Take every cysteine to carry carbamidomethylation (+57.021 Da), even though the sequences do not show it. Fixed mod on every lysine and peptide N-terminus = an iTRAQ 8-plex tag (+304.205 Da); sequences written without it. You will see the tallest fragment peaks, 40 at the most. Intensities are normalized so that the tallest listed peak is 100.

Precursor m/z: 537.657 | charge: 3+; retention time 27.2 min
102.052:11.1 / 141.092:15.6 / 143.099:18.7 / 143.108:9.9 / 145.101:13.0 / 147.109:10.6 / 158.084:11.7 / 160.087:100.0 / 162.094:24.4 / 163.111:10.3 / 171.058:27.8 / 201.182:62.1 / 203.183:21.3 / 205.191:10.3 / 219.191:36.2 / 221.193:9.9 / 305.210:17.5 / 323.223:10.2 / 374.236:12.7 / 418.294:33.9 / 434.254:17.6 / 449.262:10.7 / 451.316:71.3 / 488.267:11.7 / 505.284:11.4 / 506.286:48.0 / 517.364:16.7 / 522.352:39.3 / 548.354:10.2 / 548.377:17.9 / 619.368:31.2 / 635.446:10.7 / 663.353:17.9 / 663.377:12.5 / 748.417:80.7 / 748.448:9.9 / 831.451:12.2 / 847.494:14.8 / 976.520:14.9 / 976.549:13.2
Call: SNLEVEIAK (prob. 99%)
Modified residues: only the fixed ones
Monoisotopic mass: 1609.9500 Da
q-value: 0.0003
Organism: Mus musculus
Precursor neutral mass: 1609.949 Da
Order not fixed by the main ion series: S1-N2
Peak labels: 305.210 intact tag, 374.236 y4-NH3++, 451.316 y1, 488.267 b2-H2O, 506.286 b2, 522.352 y2, 619.368 b3, 635.446 y3, 748.417 b4, 847.494 b5, 976.520 b6

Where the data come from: The sample derives from Mus musculus. Sample details: material: cultured fibroblast cells; time: 24 h treatment; medium: DMEM with 10% fetal bovine serum; mixed in run: normal NIH-3T3 and Ras-transformed NIH-3T3 cells treated with vehicle (DMSO), geldanamycin, PU-H71 or pochoxime A. For digestion, trypsin was used. Instrument | TripleTOF 5600.